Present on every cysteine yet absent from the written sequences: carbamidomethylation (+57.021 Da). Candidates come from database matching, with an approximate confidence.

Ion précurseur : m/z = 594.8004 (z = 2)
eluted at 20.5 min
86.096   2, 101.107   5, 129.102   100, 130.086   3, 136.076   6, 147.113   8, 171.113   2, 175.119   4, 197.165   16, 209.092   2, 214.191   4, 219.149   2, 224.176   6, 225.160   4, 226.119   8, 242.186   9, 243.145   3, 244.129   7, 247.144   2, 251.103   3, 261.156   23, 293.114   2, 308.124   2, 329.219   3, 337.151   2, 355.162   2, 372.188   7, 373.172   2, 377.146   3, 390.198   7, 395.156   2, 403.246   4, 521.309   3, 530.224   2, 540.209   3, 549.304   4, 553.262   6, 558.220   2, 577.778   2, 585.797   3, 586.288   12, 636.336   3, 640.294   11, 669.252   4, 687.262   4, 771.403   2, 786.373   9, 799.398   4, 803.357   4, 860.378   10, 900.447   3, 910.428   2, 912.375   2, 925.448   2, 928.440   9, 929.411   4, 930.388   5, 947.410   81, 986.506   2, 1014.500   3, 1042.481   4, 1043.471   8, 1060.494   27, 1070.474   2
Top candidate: KISGYSYENK
Estimated probability: 0.99
Error: +3.4 ppm; Cleavages seen: 9 of 9; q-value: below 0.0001; Protein: ATP-dependent zinc metalloprotease FtsH (ftsH, A0A2G9IGA4); Position in protein: 123-132; Residues the ladder does not order: none
Labelled peaks: 86.10 imm. L/I, 101.11 a1, 129.10 y1-18, 130.09 y1-17, 136.08 imm. Y, 147.11 y1, 214.19 a2, 224.18 b2-18, 225.16 b2-17, 242.19 b2, 243.15 y2-18, 244.13 y2-17, 251.10 YS internal, 261.16 y2, 293.11 YE internal, 308.12 SGY internal, 329.22 b3, 372.19 y3-18, 373.17 y3-17, 390.20 y3, 395.16 SGYS internal, 521.31 a5, 549.30 b5, 553.26 y4, 585.80 precursor-18(2+), 586.29 precursor-17(2+), 636.34 b6, 640.29 y5, 771.40 a7, 799.40 b7, 803.36 y6, 860.38 y7, 900.45 a8, 910.43 b8-18, 928.44 b8, 930.39 y8-17, 947.41 y8, 1042.48 b9, 1043.47 y9-17, 1060.49 y9

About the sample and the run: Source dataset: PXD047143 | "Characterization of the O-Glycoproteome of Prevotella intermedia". Sample source (organism): Prevotella intermedia ATCC 25611 = DSM 20706. Conditions of this sample: strain: ATCC 25611. Digest: trypsin. Instrument used: Orbitrap Fusion Lumos.